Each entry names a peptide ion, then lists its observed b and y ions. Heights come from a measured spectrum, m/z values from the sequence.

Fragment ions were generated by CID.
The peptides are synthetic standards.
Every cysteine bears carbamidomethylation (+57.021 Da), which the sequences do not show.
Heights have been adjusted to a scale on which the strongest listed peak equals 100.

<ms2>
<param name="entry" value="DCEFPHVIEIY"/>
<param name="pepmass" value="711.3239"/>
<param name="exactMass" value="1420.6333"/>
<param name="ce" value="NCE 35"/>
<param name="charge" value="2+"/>
<masses>620.79 1127.48 564.24 1240.57 998.44 870.47 1017.54 295.17 552.18 1146.58 405.11 885.36 276.06 424.21 653.81 537.29 773.42</masses>
<heights>100 35 29 20 18 13 9 7 7 6 5 4 3 2 2 1 1</heights>
<ann>"b10^2" "b9" "b9^2" "b10" "b8" "y7" "y8" "y2" "b4" "y9" "b3" "b7" "b2" "y3" "y10^2" "y4" "y6"</ann>
</ms2>

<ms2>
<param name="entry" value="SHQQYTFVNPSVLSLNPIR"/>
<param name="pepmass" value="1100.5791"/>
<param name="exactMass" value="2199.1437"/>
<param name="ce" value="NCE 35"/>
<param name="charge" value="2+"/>
<masses>1209.69 991.46 1308.76 1556.88 1455.83 812.50 892.39 699.41 1095.65 644.28 998.60 1057.06 1501.74 1719.94 481.22 499.30 553.26 745.33 1388.66 385.26 988.53 1848.00 353.16 612.38 645.30 728.42 911.57 1701.86 1815.90 794.89 860.48 1105.51</masses>
<heights>100 70 35 32 30 27 22 19 16 14 14 14 14 14 11 11 11 11 11 8 8 8 5 5 5 5 5 5 5 3 3 3</heights>
<ann>"y11" "b8" "y12" "y14" "y13" "y7" "b7" "y6" "y10" "b5" "y9" "y18^2" "b13" "y15" "b4" "y4" "b9^2" "b6" "b12" "y3" "y17^2" "y16" "b3" "y5" "b11^2" "y13^2" "y8" "b15" "b16" "b14^2" "y15^2" "b9"</ann>
</ms2>

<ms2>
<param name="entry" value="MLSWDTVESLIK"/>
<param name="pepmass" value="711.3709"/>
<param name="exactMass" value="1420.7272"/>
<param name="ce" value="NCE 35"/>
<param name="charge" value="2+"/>
<masses>1177.61 904.50 589.36 1090.58 789.47 688.42 245.13 460.31 633.27 1275.63 645.85 332.16 1162.54 260.20 833.39 962.43 373.28 518.24 1049.46 1290.69 545.79 734.32</masses>
<heights>100 41 34 27 21 17 13 13 11 9 8 7 7 6 6 6 5 4 4 4 3 3</heights>
<ann>"y10" "y8" "y5" "y9" "y7" "y6" "b2" "y4" "b5" "b11" "y11^2" "b3" "b10" "y2" "b7" "b8" "y3" "b4" "b9" "y11" "y9^2" "b6"</ann>
</ms2>

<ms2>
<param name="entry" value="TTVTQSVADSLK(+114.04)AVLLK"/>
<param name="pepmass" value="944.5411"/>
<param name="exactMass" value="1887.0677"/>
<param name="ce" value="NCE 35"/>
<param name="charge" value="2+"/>
<masses>1171.70 1100.67 793.96 1357.80 985.64 1270.77 785.52 373.28 543.39 843.49 898.61 1515.80 903.44 472.35 717.38 1345.70 1628.89 814.95 1485.86 871.49 788.41 1416.73 531.28 618.31 743.44 990.47 1103.56 1586.91 403.22 586.36 708.87 894.02 635.89 679.41 758.40 1741.97 673.35 302.17</masses>
<heights>100 50 46 44 37 29 28 25 19 19 18 18 17 13 9 9 9 8 8 7 6 6 5 5 5 5 5 5 4 4 4 4 3 3 3 3 2 1</heights>
<ann>"y10" "y9" "y14^2" "y12" "y8" "y11" "y6" "y3" "y5" "y15^2" "y7" "b14" "b9" "y4" "b7" "b12" "b15" "b15^2" "y13" "b16^2" "b8" "b13" "b5" "b6" "y13^2" "b10" "b11" "y14" "b4" "y10^2" "b13^2" "y16^2" "y11^2" "y12^2" "b14^2" "b16" "b12^2" "b3"</ann>
</ms2>

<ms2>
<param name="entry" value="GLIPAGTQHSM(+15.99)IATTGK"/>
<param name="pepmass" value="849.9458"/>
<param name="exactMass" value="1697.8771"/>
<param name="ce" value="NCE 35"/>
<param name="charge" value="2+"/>
<masses>708.35 1415.69 764.89 961.48 824.42 406.23 477.27 555.27 624.31 1247.60 590.35 659.82 875.47 962.51 1089.54 1190.58 1222.62 1293.66 305.18 737.39 738.41 821.44 1318.64</masses>
<heights>100 11 7 5 4 3 3 3 3 3 2 2 2 2 2 2 2 2 1 1 1 1 1</heights>
<ann>"y14^2" "y14" "y15^2" "y9" "y8" "y4" "y5" "b11^2" "y12^2" "y12" "y6" "y13^2" "b9" "b10" "y10" "y11" "b12" "b13" "y3" "y7" "b8" "y16^2" "y13"</ann>
</ms2>

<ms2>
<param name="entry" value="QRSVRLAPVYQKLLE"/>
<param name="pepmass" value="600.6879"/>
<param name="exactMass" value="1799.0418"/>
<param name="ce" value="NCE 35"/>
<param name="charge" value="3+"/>
<masses>770.46 714.93 713.92 649.87 504.31 502.32 585.84 827.00 261.14 406.25 314.19 793.45 454.77 471.27 495.29 530.81 627.37 758.45 811.49 989.57 251.67 285.17 370.73 374.23 587.35 740.45</masses>
<heights>100 91 86 61 50 27 27 23 14 7 5 5 4 4 4 4 4 4 4 4 2 2 2 2 2 2</heights>
<ann>"b13^2" "y12^2" "b12^2" "b11^2" "b9^2" "y4" "b10^2" "b14^2" "y2" "b7^2" "b5^2" "y6" "b8^2" "b4" "y8^2" "y9^2" "b5" "y13^2" "b7" "y8" "y4^2" "b2" "b6^2" "y3" "y10^2" "b6"</ann>
</ms2>

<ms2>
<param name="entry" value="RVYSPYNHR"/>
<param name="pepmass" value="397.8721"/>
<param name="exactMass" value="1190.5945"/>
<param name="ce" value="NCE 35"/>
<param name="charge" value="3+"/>
<masses>426.22 506.27 343.67 589.28 312.18 419.24 302.17 686.34 175.12 518.25 766.39 213.61 387.19 509.25 156.59 256.18 880.43 253.64 383.70</masses>
<heights>100 100 67 27 22 22 15 13 11 9 7 5 5 5 4 4 4 2 2</heights>
<ann>"y3" "b4" "y5^2" "y4" "y2" "b3" "b5^2" "y5" "y1" "y8^2" "b6" "y3^2" "y6^2" "b8^2" "y2^2" "b2" "b7" "b4^2" "b6^2"</ann>
</ms2>

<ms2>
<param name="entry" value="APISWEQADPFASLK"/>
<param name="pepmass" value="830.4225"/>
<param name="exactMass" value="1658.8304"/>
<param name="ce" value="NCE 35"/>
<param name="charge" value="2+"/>
<masses>662.39 998.46 1105.55 1378.66 976.51 777.41 848.45 794.90 1291.63 812.39 684.34 883.43 1313.62 347.23 555.29 1491.75 369.21 418.27 282.18 746.38 1242.58 1400.65 1513.73 553.28 565.33 646.32 689.84</masses>
<heights>100 61 52 38 36 33 28 25 23 17 15 11 8 6 5 5 4 4 3 3 3 3 3 2 2 2 2</heights>
<ann>"y6" "b9" "y10" "y12" "y9" "y7" "y8" "y14^2" "y11" "b7" "b6" "b8" "b12" "y3" "b5" "y13" "b4" "y4" "b3" "y13^2" "b11" "b13" "b14" "y10^2" "y5" "y11^2" "y12^2"</ann>
</ms2>

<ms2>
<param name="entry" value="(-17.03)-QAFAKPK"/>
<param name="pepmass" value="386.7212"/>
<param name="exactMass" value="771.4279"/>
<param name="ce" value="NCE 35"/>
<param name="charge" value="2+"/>
<masses>372.26 295.69 330.14 443.30 244.17 331.21 401.18 590.37 147.11 626.33 183.08 529.28 222.15</masses>
<heights>100 86 82 78 76 21 17 15 9 8 7 6 2</heights>
<ann>"y3" "y5^2" "b3" "y4" "y2" "y6^2" "b4" "y5" "y1" "b6" "b2" "b5" "y4^2"</ann>
</ms2>

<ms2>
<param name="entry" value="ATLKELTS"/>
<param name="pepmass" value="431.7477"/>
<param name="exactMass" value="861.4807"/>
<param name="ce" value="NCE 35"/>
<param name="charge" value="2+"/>
<masses>414.27 757.45 690.40 379.23 656.40 173.09 577.32 207.10 345.71 396.23 449.22 543.31</masses>
<heights>100 50 41 19 18 14 12 9 5 5 2 1</heights>
<ann>"b4" "b7" "y6" "b7^2" "b6" "b2" "y5" "y2" "y6^2" "y7^2" "y4" "b5"</ann>
</ms2>

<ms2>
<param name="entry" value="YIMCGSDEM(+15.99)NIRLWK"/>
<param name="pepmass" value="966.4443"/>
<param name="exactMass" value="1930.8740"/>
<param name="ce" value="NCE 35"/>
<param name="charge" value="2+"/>
<masses>828.37 1105.58 602.38 827.31 1364.66 762.85 829.50 893.39 1599.70 743.81 884.91 976.54 1220.61 1330.51 1486.61 1524.69 1655.73 333.19 446.28 1307.64</masses>
<heights>100 62 38 38 31 23 23 23 23 15 15 15 15 15 15 15 15 8 8 8</heights>
<ann>"y13^2" "y8" "y4" "b7" "y11" "y12^2" "y6" "b14^2" "b13" "b12^2" "y14^2" "y7" "y9" "b11" "b12" "y12" "y13" "y2" "y3" "y10"</ann>
</ms2>

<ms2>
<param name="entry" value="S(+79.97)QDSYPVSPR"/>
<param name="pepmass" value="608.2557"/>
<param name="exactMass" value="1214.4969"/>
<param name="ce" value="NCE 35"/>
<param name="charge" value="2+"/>
<masses>555.32 359.20 718.39 272.17 805.42 498.12 661.19 857.31 411.09 920.45 296.06 359.70 458.27 460.73 944.34</masses>
<heights>100 26 15 10 10 9 9 7 6 5 3 3 2 2 2</heights>
<ann>"y5" "y3" "y6" "y2" "y7" "b4" "b5" "b7" "b3" "y8" "b2" "y6^2" "y4" "y8^2" "b8"</ann>
</ms2>

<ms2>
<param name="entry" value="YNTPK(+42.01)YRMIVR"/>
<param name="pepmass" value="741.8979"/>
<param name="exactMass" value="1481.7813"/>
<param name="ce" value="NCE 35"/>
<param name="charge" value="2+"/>
<masses>1308.68 552.82 278.11 518.31 1209.61 603.34 965.48 379.16 660.37 646.32 1104.63 1096.52 274.19 387.27 837.48 654.84 548.77 605.31 674.41 483.25 504.29 809.38 1007.58 1205.68 337.71</masses>
<heights>100 54 21 20 18 15 15 9 9 8 8 7 6 6 5 4 3 3 3 2 2 2 2 2 1</heights>
<ann>"b10" "y8^2" "b2" "y4" "b9" "y9^2" "b7" "b3" "y10^2" "b5" "y8" "b8" "y2" "y3" "y6" "b10^2" "b8^2" "b9^2" "y5" "b7^2" "y7^2" "b6" "y7" "y9" "y5^2"</ann>
</ms2>

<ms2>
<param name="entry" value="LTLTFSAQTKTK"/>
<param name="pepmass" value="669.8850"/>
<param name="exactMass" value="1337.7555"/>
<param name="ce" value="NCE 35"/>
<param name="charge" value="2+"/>
<masses>562.82 910.50 763.43 1011.55 605.36 613.34 506.28 1124.63 676.40 477.30 546.31 1192.66 455.75 429.27 215.14 248.16 576.34 1091.61 376.26 596.83 862.47 734.41 963.51 1225.68 382.22</masses>
<heights>100 72 71 61 26 25 23 23 19 16 13 13 12 10 7 7 7 7 6 6 6 4 4 4 3</heights>
<ann>"y10^2" "y8" "y7" "y9" "y5" "y11^2" "y9^2" "y10" "y6" "y4" "b10^2" "b11" "y8^2" "b4" "b2" "y2" "b5" "b10" "y3" "b11^2" "b8" "b7" "b9" "y11" "y7^2"</ann>
</ms2>